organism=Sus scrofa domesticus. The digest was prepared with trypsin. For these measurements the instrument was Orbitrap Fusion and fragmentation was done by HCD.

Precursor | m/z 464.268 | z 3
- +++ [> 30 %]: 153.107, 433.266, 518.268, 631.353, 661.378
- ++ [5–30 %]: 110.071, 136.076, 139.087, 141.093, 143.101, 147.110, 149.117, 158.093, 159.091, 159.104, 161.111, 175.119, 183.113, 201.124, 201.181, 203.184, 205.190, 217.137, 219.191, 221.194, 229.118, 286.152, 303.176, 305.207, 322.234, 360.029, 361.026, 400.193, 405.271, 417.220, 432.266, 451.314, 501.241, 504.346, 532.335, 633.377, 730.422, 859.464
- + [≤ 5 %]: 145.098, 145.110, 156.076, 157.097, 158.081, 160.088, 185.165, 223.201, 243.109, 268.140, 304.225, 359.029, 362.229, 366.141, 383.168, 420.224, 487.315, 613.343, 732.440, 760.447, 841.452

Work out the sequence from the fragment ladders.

Taking the precursor at m/z 464.268 with its charge of 3+, we get a neutral mass of 1389.782 Da.

y series read C-terminus first; origin at water plus a proton (19.018):
y1 175.119: +156.101 = R
y2 303.176: +128.057 = Q
y3 417.220: +114.044 = N
y4 518.268: +101.048 = T
y5 631.353: +113.085 = L/I
y6 730.422: +99.069 = V
y7 859.464: +129.042 = E
From the final y ion to the whole peptide (MH+): 531.33 = a gap, perhaps A + R, or L/I + N, or Q + V, after taking off the terminal +304.21

Take a proton (1.007) as the start and read the b series from the N-terminus:
b1 433.266: +432.259 = Q with the terminal +304.21
b2 532.335: +99.069 = V
b3 661.378: +129.043 = E
b4 760.447: +99.069 = V

matched_peptide = (itraq8)-QVEVLTNQR; calculated_mass = 1389.788 Da. Caveat: nothing in these steps tells L from I.

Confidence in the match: 0.99
Peak labels: 158.093 [y1-17] | 175.119 [y1] | 201.124 [internal-VE-28] | 229.118 [internal-VE] | 243.109 [internal-NQ] | 286.152 [y2-17] | 303.176 [y2] | 400.193 [y3-17] | 405.271 [a1] | 417.220 [y3] | 433.266 [b1] | 501.241 [y4-17] | 504.346 [a2] | 518.268 [y4] | 532.335 [b2] | 613.343 [y5-18] | 631.353 [y5] | 633.377 [a3] | 661.378 [b3] | 730.422 [y6] | 760.447 [b4] | 841.452 [y7-18] | 859.464 [y7]